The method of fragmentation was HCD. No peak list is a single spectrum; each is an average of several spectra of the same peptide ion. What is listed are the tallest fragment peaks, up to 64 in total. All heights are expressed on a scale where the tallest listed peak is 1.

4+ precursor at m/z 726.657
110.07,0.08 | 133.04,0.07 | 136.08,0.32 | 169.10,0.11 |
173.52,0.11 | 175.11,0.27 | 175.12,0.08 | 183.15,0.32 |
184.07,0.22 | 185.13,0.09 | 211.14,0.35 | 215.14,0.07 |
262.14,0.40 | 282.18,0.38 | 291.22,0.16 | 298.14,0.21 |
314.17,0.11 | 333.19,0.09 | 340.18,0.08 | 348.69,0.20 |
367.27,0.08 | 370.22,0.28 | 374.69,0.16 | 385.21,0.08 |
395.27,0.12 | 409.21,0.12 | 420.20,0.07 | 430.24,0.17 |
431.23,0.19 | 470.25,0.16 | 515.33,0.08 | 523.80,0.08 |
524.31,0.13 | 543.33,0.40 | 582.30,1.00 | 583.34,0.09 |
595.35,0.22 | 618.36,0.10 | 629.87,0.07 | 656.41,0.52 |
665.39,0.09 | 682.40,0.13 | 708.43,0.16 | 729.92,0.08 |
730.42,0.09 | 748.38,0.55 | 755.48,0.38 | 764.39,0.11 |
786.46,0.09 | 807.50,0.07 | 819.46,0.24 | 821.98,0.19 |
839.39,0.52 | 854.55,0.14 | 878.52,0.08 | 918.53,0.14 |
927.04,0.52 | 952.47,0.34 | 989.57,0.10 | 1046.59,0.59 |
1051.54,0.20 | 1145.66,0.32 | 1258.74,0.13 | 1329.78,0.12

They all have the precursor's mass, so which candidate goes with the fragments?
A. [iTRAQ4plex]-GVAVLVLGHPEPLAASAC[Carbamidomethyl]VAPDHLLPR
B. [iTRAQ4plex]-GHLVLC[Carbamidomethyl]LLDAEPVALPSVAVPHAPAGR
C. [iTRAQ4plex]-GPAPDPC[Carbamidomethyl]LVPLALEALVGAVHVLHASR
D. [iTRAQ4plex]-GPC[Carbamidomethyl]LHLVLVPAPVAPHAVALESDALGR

Option C, [iTRAQ4plex]-GPAPDPC[Carbamidomethyl]LVPLALEALVGAVHVLHASR. Ion matches (b and y): 2 for A, 2 for B, 26 for C and 1 for D.

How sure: 0.99
Annotated peaks: 110.07 immonium H | 133.04 immonium C(cam) | 169.10 internal PA | 175.12 y1 | 183.15 internal PL-CO | 185.13 internal LA | 211.14 internal PL | 282.18 internal PLA | 314.17 internal ALE | 333.19 y3 | 370.22 b3 | 385.21 internal ALEA | 395.27 internal PLAL | 470.25 y4 | 523.80 y10++ | 524.31 internal PLALE | 582.30 b5 | 583.34 y5 | 595.35 internal PLALEA | 618.36 y18+++ | 629.87 y12++ | 665.39 y13++ | 682.40 y6 | 729.92 y14++ | 730.42 y14++ iso1 | 786.46 y15++ | 819.46 y7 | 821.98 y16++ | 839.39 b7 | 878.52 y17++ | 918.53 y8 | 927.04 y18++ | 952.47 b8 | 989.57 y9 | 1046.59 y10 | 1051.54 b9 | 1145.66 y11 | 1258.74 y12 | 1329.78 y13